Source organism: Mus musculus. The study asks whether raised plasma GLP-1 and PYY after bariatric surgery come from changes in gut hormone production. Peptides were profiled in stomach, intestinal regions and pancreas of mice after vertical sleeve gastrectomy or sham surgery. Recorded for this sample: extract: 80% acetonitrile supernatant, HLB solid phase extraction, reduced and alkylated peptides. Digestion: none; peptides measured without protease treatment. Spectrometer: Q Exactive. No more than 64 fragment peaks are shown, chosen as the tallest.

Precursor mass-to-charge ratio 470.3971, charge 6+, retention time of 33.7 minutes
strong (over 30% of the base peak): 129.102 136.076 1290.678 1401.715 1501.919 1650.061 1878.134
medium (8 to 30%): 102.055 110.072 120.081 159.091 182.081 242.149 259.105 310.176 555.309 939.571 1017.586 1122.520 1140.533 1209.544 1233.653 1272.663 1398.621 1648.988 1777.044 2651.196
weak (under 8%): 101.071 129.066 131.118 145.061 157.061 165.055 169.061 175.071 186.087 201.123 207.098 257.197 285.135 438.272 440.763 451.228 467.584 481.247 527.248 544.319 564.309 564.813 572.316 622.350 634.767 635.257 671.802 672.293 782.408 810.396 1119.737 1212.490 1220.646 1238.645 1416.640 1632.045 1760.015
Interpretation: IQFHFHWGSSDGQGSEHTVNKKKY
Confidence in the match: 0.99
Precursor mass error: -1.1 ppm
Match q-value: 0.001
Precursor neutral mass: 2816.339 Da
Matched peaks: imm. Q at 101.071; imm. E at 102.055; imm. H at 110.072; imm. F at 120.081; imm. Y at 136.076; internal GS at 145.061; internal SS-H2O at 157.061; imm. W at 159.091; internal SS at 175.071; y1 at 182.081; internal GQ at 186.087; internal TV at 201.123; b2 at 242.149; internal KK at 257.197; internal FH at 285.135; y2 at 310.176; y3 at 438.272; y7++ at 440.763; b8++ at 527.248; y9-H2O++ at 564.813; b11++ at 671.802; a6 at 782.408; b6 at 810.396; y8 at 1017.586; b9-H2O at 1122.520; b9 at 1140.533; b10-H2O at 1209.544; y10 at 1233.653; y11-H2O at 1272.663; y11 at 1290.678; y12-NH3 at 1401.715